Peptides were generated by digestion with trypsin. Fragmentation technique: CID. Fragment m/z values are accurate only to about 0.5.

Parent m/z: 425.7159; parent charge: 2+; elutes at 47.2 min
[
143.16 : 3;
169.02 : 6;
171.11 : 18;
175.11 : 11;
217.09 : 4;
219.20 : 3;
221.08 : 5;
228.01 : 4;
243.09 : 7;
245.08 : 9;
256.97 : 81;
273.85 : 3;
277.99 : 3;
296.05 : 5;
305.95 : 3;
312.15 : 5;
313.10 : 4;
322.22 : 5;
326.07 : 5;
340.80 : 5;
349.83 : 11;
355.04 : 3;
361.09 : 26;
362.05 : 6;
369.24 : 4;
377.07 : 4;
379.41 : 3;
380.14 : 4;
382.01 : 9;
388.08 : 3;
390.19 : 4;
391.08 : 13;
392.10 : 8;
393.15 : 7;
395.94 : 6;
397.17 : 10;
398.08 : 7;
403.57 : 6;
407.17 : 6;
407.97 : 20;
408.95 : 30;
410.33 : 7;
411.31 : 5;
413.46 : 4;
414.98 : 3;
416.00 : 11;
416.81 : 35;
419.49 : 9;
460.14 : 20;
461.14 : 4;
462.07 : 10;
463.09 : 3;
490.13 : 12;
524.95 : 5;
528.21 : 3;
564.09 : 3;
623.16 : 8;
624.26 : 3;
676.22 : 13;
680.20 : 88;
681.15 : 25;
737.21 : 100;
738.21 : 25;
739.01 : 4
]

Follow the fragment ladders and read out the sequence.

The neutral mass calculated from the precursor m/z 425.7159 and charge 2+ is 849.417 Da.

Stepping through the y ions from the C-terminus, beginning from water plus a proton (19.018):
y1 175.11: +156.09 = R
y2 361.09: +185.98 = W
y3 460.14: +99.05 = V
y4 623.16: +163.02 = a gap consistent with Y
y5 680.20: +57.04 = G
y6 737.21: +57.01 = G
Interval from the last y ion to the full peptide (MH+): 113.21 = L/I

The b ions, taken from the N-terminus, build up from a proton (1.007):
b2 171.11: +170.10 = a gap, perhaps A + V, or G + L/I
b3 228.01: +56.90 = G
b4 391.08: +163.07 = a gap consistent with Y
b5 490.13: +99.05 = V
b6 676.22: +186.09 = W
Remainder from the last b ion to MH+ minus water: 156.19 = R

So far the sequence reads LGG<163.07>VWR, with masses in place of the unread parts. Any L could be I.

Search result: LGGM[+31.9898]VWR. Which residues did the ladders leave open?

- M[+31.9898]: calculated 163.030, observed 163.07
Peptide mass: 849.417 Da (calculated).

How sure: 90%
Assigned peaks: 171.11 -> b2 | 175.11 -> y1 | 228.01 -> b3 | 361.09 -> y2 | 362.05 -> y2 M+1 | 391.08 -> b4 | 416.81 -> precursor-H2O^2 | 460.14 -> y3 | 461.14 -> y3 M+1 | 490.13 -> b5 | 623.16 -> y4 | 624.26 -> y4 M+1 | 676.22 -> b6 | 680.20 -> y5 | 681.15 -> y5 M+1 | 737.21 -> y6 | 738.21 -> y6 M+1